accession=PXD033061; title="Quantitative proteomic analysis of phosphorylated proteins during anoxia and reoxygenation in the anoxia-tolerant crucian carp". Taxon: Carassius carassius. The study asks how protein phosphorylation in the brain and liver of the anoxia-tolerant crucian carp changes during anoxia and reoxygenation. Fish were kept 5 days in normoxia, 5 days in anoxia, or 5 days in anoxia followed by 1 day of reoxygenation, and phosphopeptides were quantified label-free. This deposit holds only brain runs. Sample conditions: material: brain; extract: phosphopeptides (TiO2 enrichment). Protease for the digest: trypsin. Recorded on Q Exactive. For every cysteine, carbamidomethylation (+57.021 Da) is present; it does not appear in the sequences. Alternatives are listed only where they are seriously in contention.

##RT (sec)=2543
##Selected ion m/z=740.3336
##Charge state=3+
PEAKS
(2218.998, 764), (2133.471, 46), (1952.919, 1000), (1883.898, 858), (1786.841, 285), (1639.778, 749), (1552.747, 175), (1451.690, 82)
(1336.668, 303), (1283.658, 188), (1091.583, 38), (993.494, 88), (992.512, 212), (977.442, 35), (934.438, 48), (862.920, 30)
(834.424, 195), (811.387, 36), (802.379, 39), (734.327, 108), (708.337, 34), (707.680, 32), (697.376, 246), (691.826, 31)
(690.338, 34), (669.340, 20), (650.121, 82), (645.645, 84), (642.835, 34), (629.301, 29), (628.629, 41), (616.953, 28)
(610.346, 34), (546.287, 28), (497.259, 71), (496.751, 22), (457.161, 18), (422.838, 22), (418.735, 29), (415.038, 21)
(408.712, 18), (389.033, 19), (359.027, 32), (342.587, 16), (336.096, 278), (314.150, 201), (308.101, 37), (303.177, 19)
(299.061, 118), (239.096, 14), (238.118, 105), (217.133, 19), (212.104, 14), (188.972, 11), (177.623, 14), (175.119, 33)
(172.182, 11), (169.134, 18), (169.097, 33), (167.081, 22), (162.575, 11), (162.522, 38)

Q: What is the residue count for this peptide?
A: Number of residues: 21.

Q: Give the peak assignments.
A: y1 (175.119), y2 (303.177), y4 (497.259), y5 (610.346), y6 (697.376), y7 (834.424), y9 (992.512), y9^2+ (496.751), y10 (1091.583), y10^2+ (546.287), y13 (1336.668), y14 (1451.690), y15 (1552.747), y16 (1639.778), y17 (1786.841), y18 (1883.898), b2 (169.097), b3 (336.096), y7-H2O^2+ (408.712), y16-H2O^2+ (811.387), y19-H3PO4 (1952.919), b3-H3PO4 (238.118), a3 (308.101), parent-H3PO4^3+ (707.680), parent-H2O^3+ (734.327), parent (2218.998)

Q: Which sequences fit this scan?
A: PAS(+79.97)PFSTDGSTVGTHSLGHQR (confidence 0.95)

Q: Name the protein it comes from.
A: Roundabout homolog 2-like isoform X2 (LOC113081271, A0A6P6NJ41, Carassius auratus), residues 1333 to 1353 (not unique: other genes encoding it, 2).

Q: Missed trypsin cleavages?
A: Zero.

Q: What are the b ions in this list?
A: b2 and b3.

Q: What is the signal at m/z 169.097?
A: The peak at m/z 169.097 belongs to b2, i.e. the first 2 residues (PA), charge 1+.